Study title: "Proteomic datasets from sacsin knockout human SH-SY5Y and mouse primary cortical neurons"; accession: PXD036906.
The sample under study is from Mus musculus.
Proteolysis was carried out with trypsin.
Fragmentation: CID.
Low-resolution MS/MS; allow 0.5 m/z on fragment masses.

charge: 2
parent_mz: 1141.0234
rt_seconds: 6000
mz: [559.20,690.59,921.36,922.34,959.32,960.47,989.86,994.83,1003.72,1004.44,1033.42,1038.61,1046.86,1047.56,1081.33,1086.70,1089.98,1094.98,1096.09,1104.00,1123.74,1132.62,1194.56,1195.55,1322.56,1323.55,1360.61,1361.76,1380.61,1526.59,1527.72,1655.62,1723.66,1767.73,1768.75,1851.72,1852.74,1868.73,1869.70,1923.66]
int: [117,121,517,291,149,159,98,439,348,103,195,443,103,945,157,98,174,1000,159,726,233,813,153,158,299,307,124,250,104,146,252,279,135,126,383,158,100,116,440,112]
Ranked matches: {"[+229.1629]-EAESC[+57.0215]DC[+57.0215]LQGFQLTHSLG": "almost certain, 99%"}
Molecular formula: C92[13C]4H150N25[15N]O34S2
Precursor error: -1.4 ppm
Explained intensity: 36%
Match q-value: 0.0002
Observed mass: 2280.032 Da
Specificity: one end was not made by the enzyme
Order not fixed by the main ion series: E1-A2, S4-D6, G10-F11, Q12-L13
Annotated peaks:
y9 959.32
y12 1360.61
y16 1851.72
b3 559.20
b6 921.36
b7 1081.33
b8 1194.56
b9 1322.56
b11 1526.59
b13 1767.73
b14 1868.73
b15^2+ 1003.72
b16^2+ 1046.86
b17^2+ 1104.00
b6 isotope 922.34
b9 isotope 1323.55
y16 isotope 1852.74